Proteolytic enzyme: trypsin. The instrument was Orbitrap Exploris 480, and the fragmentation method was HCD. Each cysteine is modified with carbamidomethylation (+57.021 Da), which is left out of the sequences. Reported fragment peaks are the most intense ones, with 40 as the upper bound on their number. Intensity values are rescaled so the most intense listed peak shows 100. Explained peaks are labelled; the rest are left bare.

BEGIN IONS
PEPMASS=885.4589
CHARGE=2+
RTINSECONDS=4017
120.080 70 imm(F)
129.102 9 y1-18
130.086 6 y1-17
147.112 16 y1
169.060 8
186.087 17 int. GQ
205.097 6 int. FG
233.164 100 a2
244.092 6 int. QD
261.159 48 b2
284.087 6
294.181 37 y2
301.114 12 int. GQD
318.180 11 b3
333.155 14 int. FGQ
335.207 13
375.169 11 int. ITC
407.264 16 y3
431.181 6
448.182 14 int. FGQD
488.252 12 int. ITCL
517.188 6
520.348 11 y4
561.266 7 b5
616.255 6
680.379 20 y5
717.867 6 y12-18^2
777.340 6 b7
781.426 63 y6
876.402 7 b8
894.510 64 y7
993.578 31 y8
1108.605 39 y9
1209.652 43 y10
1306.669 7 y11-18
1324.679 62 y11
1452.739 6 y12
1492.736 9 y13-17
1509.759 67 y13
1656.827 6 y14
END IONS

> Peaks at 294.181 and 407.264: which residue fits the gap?
The separation is 113.083, consistent with leucine or isoleucine (L/I) at residue mass 113.084.

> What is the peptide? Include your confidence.
IFGQDTDVITCLIFK
Conf.: 0.99

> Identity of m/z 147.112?
m/z 147.112 is due to y1, that is, the last residue (K), charge 1+.

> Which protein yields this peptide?
Jacalin-type lectin domain-containing protein (HID58_043530, A0ABQ8BHS9, Brassica napus), residues 241 to 255 (not unique: other genes encoding it, 3).